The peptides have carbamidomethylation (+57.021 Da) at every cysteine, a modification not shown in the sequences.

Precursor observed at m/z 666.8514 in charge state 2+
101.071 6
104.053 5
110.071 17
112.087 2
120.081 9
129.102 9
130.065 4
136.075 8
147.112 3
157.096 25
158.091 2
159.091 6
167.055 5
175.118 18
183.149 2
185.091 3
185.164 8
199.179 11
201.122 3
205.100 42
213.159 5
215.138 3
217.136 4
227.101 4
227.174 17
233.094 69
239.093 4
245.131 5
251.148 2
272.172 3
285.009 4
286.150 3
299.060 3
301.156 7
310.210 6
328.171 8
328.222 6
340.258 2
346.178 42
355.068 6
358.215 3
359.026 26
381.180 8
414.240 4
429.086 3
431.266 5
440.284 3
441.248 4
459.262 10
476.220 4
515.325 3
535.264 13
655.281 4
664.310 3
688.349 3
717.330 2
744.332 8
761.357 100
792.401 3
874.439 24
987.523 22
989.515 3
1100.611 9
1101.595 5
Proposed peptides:
- TMILLPETMQR | firm, 99%
Intensity explained: 68%
Taxon: Nitrospira moscoviensis
Peak annotations:
- imm. Q, 101.071
- imm. M, 104.053
- imm. R-17, 112.087
- y1-17, 158.091
- y1, 175.118
- internal IL-28, 199.179
- a2, 205.100
- internal MI-28, 217.136
- internal PE, 227.101
- internal IL, 227.174
- b2, 233.094
- internal MI, 245.131
- y2-17, 286.150
- b3-18, 328.171
- internal ILL, 340.258
- b3, 346.178
- internal MIL, 358.215
- y6^2, 381.180
- a4, 431.266
- b4-18, 441.248
- b4, 459.262
- y4, 535.264
- y5, 664.310
- y6-17, 744.332
- y6, 761.357
- y7, 874.439
- y8, 987.523
- y9, 1100.611

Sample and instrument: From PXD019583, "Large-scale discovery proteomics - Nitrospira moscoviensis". The sample material stems from Nitrospira moscoviensis. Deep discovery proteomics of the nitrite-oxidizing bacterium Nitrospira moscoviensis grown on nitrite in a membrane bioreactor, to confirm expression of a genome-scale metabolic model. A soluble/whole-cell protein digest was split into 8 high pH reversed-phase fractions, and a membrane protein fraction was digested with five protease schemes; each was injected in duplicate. Recorded for this sample: run type: fraction series; strain: M-1; genome: NZ_CP011801.1; material: cells; medium: NOB mineral salts medium with nitrite; setting: membrane bioreactor, steady state; extract: soluble protein fraction, high pH reversed-phase fractionated; fraction: high pH fraction 6. Peptides were produced with trypsin as the protease. Tandem mass spectra were obtained on Q Exactive.